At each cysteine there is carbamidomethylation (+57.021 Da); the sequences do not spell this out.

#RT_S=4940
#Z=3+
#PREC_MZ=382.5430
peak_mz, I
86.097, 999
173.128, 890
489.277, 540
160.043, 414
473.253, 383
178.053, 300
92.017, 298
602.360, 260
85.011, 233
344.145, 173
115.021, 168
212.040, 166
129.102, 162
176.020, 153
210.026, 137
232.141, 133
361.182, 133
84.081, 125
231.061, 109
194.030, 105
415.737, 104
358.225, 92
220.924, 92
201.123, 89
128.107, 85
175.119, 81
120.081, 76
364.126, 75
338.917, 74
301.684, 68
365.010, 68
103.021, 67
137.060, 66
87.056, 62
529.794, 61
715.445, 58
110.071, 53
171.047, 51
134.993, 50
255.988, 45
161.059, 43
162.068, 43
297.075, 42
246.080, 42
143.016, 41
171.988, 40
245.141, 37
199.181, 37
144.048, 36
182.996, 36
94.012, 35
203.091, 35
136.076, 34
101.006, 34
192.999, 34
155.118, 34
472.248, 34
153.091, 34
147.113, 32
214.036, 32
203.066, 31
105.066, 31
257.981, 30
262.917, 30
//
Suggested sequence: SIDDLIKEGR (confident, 99%)
PTMs: none | Theoretical neutral mass: 1144.6088 Da | Mass error: -1.4 ppm | Backbone bonds with an ion: 9 of 9 | Residues the ladder does not order: none
Fragment matches:
K-NH3 immonium	84.08
L/I immonium	86.10
a2	173.13
y1	175.12
b2	201.12
DD-CO internal	203.07
DD internal	231.06
y2	232.14
y4++	245.14
y5++	301.68
IDD internal	344.15
y6++	358.23
y3	361.18
y7++	415.74
y4-NH3	472.25
y8++	473.25
y4	489.28
y9++	529.79
y5	602.36
y6	715.45

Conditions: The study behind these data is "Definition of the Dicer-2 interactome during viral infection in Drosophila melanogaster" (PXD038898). Biological source: Drosophila melanogaster. Whole flies lysed, anti-GFP immunoprecipitation (uMACS), methanol/ammonium acetate precipitation, reduction-alkylation, trypsin digestion; nanoLC C18 reversed-phase, Q Exactive Plus, positive mode DDA, HCD; spectral counting. Proteolytic enzyme: trypsin.